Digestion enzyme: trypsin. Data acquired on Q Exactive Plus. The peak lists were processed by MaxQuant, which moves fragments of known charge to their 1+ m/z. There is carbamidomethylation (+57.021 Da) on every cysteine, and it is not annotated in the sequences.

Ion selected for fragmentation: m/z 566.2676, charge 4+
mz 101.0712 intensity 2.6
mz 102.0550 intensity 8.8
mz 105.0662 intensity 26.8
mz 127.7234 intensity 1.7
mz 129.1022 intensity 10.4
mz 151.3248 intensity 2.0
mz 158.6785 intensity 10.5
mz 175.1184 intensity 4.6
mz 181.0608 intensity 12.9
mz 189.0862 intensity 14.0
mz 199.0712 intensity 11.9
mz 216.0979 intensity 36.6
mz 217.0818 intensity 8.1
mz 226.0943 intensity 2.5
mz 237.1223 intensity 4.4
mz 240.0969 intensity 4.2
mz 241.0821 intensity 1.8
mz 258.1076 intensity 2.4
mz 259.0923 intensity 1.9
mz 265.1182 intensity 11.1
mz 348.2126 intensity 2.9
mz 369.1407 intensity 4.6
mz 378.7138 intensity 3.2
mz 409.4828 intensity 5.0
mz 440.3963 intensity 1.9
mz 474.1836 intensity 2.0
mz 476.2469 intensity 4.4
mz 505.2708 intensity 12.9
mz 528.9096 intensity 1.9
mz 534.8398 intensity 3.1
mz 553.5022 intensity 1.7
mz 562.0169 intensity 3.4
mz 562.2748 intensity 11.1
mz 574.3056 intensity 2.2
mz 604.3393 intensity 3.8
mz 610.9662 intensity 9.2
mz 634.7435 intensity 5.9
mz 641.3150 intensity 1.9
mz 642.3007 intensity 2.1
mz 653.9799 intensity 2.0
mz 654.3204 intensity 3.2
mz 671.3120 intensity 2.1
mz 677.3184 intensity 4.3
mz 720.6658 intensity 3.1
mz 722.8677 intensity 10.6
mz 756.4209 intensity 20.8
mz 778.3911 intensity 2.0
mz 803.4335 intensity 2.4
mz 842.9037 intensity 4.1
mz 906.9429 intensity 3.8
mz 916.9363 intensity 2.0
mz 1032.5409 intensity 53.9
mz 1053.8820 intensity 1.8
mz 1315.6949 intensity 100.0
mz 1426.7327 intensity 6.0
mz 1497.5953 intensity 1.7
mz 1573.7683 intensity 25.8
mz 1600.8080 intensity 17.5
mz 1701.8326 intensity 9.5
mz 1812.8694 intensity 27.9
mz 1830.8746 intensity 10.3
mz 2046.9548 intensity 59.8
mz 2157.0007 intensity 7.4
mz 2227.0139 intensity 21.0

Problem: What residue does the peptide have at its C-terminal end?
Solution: Arginine, written R.

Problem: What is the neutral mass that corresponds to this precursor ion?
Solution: 2261.041 Da, from (m/z − 1.00728) × 4.

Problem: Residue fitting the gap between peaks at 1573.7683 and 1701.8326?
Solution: Measured gap 128.0643 versus residue mass 128.0586: a match to glutamine (Q).

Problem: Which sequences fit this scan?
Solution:
1. SQSEEQEEPAKTDQAVSKDR	firm, 99%

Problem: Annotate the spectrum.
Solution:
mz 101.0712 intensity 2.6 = Q immonium
mz 102.0550 intensity 8.8 = E immonium
mz 105.0662 intensity 26.8 = n/a
mz 127.7234 intensity 1.7 = n/a
mz 129.1022 intensity 10.4 = n/a
mz 151.3248 intensity 2.0 = n/a
mz 158.6785 intensity 10.5 = n/a
mz 175.1184 intensity 4.6 = y1
mz 181.0608 intensity 12.9 = n/a
mz 189.0862 intensity 14.0 = internal SE-CO
mz 199.0712 intensity 11.9 = b2-NH3
mz 216.0979 intensity 36.6 = b2
mz 217.0818 intensity 8.1 = internal SE
mz 226.0943 intensity 2.5 = n/a
mz 237.1223 intensity 4.4 = n/a
mz 240.0969 intensity 4.2 = internal EQ-H2O
mz 241.0821 intensity 1.8 = internal EE-H2O
mz 258.1076 intensity 2.4 = internal EQ
mz 259.0923 intensity 1.9 = internal EE
mz 265.1182 intensity 11.1 = n/a
mz 348.2126 intensity 2.9 = n/a
mz 369.1407 intensity 4.6 = n/a
mz 378.7138 intensity 3.2 = n/a
mz 409.4828 intensity 5.0 = n/a
mz 440.3963 intensity 1.9 = n/a
mz 474.1836 intensity 2.0 = internal QSEE
mz 476.2469 intensity 4.4 = n/a
mz 505.2708 intensity 12.9 = y4
mz 528.9096 intensity 1.9 = n/a
mz 534.8398 intensity 3.1 = n/a
mz 553.5022 intensity 1.7 = n/a
mz 562.0169 intensity 3.4 = n/a
mz 562.2748 intensity 11.1 = n/a
mz 574.3056 intensity 2.2 = y10++
mz 604.3393 intensity 3.8 = y5
mz 610.9662 intensity 9.2 = y16+++
mz 634.7435 intensity 5.9 = n/a
mz 641.3150 intensity 1.9 = n/a
mz 642.3007 intensity 2.1 = n/a
mz 653.9799 intensity 2.0 = y17+++
mz 654.3204 intensity 3.2 = y17+++ isotope
mz 671.3120 intensity 2.1 = n/a
mz 677.3184 intensity 4.3 = n/a
mz 720.6658 intensity 3.1 = n/a
mz 722.8677 intensity 10.6 = y13++
mz 756.4209 intensity 20.8 = n/a
mz 778.3911 intensity 2.0 = y14-H2O++
mz 803.4335 intensity 2.4 = y7
mz 842.9037 intensity 4.1 = y15-NH3++
mz 906.9429 intensity 3.8 = y16-H2O++
mz 916.9363 intensity 2.0 = n/a
mz 1032.5409 intensity 53.9 = n/a
mz 1053.8820 intensity 1.8 = n/a
mz 1315.6949 intensity 100.0 = y12
mz 1426.7327 intensity 6.0 = y13-H2O
mz 1497.5953 intensity 1.7 = n/a
mz 1573.7683 intensity 25.8 = y14
mz 1600.8080 intensity 17.5 = n/a
mz 1701.8326 intensity 9.5 = y15
mz 1812.8694 intensity 27.9 = y16-H2O
mz 1830.8746 intensity 10.3 = y16
mz 2046.9548 intensity 59.8 = y18
mz 2157.0007 intensity 7.4 = y19-H2O
mz 2227.0139 intensity 21.0 = n/a

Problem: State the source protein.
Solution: Calcium-independent phospholipase A2-gamma (PNPLA8, Q9NP80), residues 319 to 338.

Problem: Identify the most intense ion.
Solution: The ion at m/z 1315.6949 is y12, corresponding to the last 12 residues (PAKTDQAVSKDR), charge 1+.

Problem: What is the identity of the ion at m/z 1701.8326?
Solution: m/z 1701.8326 = y15; the last 15 residues (QEEPAKTDQAVSKDR), charge 1+.